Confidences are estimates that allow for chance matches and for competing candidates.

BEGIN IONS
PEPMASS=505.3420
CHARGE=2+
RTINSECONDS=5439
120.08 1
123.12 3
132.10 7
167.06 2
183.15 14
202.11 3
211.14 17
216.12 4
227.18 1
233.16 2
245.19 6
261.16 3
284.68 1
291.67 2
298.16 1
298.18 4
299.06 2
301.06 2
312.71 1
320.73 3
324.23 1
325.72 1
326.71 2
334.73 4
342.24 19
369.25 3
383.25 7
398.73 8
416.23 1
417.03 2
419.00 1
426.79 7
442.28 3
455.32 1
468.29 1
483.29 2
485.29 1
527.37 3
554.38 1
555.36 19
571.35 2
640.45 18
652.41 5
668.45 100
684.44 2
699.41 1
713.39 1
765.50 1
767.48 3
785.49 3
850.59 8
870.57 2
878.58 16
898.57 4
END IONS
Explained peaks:
y1: 132.10
LP-CO internal: 183.15
LP internal: 211.14
y2-H2O: 227.18
y2: 245.19
y3-H2O: 324.23
b6-H2O++: 325.72
b6++: 334.73
y3: 342.24
b7++: 383.25
b4: 442.28
y4: 455.32
a5: 527.37
b5: 555.36
a6: 640.45
b6: 668.45
b7: 765.50
a8: 850.59
b8: 878.58
What it could be:
- ALRTLLPLL: possible
- TRALLLPLL: unlikely
Different peptides fit this precursor.
Precursor neutral mass: 1008.669 Da

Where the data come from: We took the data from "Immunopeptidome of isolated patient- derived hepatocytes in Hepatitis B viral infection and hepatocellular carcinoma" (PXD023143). Sample from Homo sapiens. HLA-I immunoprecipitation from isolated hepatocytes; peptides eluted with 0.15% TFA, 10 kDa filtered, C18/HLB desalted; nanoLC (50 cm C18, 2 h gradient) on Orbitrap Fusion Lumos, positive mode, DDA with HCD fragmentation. Experimental condition: extract: HLA-I bound peptides (immunoprecipitation). The workflow contained no protease digestion step. Acquired on Orbitrap Fusion Lumos with HCD.